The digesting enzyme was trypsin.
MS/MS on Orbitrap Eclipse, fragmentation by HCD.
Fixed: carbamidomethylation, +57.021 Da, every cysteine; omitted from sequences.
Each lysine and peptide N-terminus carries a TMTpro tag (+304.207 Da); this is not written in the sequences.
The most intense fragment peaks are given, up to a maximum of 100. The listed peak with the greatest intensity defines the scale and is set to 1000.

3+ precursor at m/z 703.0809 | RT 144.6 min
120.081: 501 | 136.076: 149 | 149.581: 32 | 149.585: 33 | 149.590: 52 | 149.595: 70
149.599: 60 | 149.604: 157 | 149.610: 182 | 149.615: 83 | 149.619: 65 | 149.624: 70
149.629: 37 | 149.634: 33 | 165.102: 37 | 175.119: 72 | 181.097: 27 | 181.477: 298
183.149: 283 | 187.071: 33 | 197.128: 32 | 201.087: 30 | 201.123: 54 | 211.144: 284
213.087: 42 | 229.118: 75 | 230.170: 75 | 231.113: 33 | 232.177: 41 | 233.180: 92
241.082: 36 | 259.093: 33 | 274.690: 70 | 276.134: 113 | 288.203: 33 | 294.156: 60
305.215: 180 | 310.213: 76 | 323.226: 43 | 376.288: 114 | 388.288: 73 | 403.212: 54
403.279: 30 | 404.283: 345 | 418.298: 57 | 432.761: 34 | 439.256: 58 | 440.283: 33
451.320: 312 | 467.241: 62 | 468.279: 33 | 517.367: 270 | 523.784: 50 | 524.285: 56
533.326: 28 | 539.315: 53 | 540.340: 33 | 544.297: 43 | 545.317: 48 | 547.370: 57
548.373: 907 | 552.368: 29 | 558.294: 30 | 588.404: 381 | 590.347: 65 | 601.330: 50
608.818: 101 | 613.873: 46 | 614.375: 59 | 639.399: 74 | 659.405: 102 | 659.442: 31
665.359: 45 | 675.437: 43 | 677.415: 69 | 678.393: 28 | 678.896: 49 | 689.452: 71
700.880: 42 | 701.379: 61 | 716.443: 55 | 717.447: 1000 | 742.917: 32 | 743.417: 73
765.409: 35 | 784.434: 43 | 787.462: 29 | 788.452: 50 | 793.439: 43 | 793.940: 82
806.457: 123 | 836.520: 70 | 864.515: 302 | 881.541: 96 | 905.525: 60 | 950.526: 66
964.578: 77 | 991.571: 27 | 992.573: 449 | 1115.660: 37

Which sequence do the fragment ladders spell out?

The 3+ precursor ion, m/z 703.0809, has neutral mass 2106.221 Da.

Stepping through the y ions from the C-terminus, beginning from water plus a proton (19.018):
y1 451.320: +432.302 = K(+304.21)
y2 548.373: +97.053 = P
y3 677.415: +129.042 = E
y4 806.457: +129.042 = E
y5 905.525: +99.068 = V
y7 1115.660: +210.135 = possibly L/I + P (order not shown)
What remains between the final y ion and the whole peptide (MH+)? 991.57 = a gap, not read here

From a start of one proton (1.007), the b ions read from the N-terminal end:
b1 404.283: +403.276 = V with the terminal +304.21
b2 517.367: +113.084 = L/I
b3 588.404: +71.037 = A
b4 717.447: +129.043 = E
b5 864.515: +147.068 = F
b6 992.573: +128.058 = Q

From these steps alone: VLAEFQ[210.135]VEEPK. I and L are not distinguished.

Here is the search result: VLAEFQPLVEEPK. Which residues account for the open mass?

- PL: calculated 210.137, observed 210.135
Its calculated mass is 2106.222 Da, and the precursor gives 2106.221.

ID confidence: confident
Peak annotations:
120.081 → immonium F
183.149 → int. PL-CO
201.087 → int. AE
201.123 → int. VE-CO
211.144 → int. PL
229.118 → int. VE
241.082 → int. EE-H2O
259.093 → int. EE
274.690 → y2^2+
276.134 → int. FQ
305.215 → intact tag
310.213 → int. PLV
376.288 → a1
404.283 → b1
439.256 → int. PLVE
451.320 → y1
517.367 → b2
548.373 → y2
588.404 → b3
659.405 → y3-H2O
677.415 → y3
689.452 → a4
717.447 → b4
788.452 → y4-H2O
806.457 → y4
836.520 → a5
864.515 → b5
905.525 → y5
964.578 → a6
992.573 → b6
1115.660 → y7